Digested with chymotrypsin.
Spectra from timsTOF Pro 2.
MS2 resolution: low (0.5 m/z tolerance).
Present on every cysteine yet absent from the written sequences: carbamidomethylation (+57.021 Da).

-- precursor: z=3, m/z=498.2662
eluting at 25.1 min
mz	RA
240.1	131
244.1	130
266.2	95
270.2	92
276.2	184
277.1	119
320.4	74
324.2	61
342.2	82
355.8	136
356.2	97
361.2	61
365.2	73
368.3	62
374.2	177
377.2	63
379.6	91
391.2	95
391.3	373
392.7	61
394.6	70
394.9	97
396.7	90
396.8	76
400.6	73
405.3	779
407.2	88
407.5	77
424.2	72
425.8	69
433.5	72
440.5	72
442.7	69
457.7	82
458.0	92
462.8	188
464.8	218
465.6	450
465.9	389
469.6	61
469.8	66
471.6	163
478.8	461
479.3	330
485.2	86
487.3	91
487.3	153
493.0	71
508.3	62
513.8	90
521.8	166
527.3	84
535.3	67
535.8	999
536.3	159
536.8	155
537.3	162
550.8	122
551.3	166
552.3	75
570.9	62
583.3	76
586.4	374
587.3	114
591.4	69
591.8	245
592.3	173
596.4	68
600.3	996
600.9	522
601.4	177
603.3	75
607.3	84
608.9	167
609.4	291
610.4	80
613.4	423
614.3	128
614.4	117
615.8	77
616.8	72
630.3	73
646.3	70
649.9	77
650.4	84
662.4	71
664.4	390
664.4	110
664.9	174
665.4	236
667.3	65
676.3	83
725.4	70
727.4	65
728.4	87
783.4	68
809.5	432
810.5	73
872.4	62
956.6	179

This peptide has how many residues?
12 residues in total.

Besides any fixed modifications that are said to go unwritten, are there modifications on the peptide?
Nope.

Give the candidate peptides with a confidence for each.
1. RKTLNPVFNEQF, 0.99

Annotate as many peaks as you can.
537.3 -> y4; 783.4 -> y6; 613.4 -> b5; 355.8 -> b6(2+); 809.5 -> b7; 405.3 -> b7(2+); 956.6 -> b8; 478.8 -> b8(2+); 535.8 -> b9(2+); 600.3 -> b10(2+); 664.4 -> b11(2+); 276.2 -> y2-H2O; 368.3 -> b3-H2O; 614.3 -> b5 iso1; 810.5 -> b7 iso1